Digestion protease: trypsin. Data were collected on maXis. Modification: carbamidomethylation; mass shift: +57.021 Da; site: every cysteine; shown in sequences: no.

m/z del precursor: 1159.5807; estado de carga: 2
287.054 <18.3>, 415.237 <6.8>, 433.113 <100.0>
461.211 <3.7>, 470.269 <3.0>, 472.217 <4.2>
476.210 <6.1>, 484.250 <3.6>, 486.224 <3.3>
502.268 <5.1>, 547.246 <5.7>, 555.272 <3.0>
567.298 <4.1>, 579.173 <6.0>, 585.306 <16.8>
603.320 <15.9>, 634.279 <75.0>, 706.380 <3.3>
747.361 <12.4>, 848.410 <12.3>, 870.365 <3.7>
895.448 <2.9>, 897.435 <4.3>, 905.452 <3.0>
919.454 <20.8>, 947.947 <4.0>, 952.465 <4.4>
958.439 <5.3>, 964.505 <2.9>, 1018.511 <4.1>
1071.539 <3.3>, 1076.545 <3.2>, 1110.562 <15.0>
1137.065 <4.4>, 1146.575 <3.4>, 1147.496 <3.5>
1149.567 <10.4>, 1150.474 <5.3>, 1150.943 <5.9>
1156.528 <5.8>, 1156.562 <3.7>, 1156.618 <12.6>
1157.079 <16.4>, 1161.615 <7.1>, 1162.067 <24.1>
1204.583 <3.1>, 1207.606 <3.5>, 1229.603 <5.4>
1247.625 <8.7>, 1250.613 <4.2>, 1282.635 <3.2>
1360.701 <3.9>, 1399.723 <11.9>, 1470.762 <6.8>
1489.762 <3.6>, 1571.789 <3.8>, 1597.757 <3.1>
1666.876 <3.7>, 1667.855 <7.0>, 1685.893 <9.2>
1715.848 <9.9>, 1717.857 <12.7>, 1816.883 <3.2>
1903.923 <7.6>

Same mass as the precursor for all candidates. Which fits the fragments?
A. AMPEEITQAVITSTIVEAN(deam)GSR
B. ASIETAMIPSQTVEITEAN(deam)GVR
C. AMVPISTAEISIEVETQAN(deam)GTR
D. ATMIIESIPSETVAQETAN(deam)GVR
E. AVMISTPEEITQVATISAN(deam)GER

E
b and y ions with a match: 1 for A, 3 for B, 0 for C, 3 for D and 22 for E.

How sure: 0.90
Marked peaks: y4 at 476.210, y5 at 547.246, y6 at 634.279, y7 at 747.361, y8 at 848.410, y9 at 919.454, y10 at 1018.511, y11 at 1146.575, y12 at 1247.625, y13 at 1360.701, y14 at 1489.762, y16 at 1715.848, y17 at 1816.883, y18 at 1903.923, y18++ at 952.465, b4 at 415.237, b5 at 502.268, b6 at 603.320, b10 at 1071.539, b13 at 1399.723, b14 at 1470.762, b15 at 1571.789, y12-H2O at 1229.603, b6-H2O at 585.306, b12-H2O at 1282.635, b16-H2O at 1666.876, b16-NH3 at 1667.855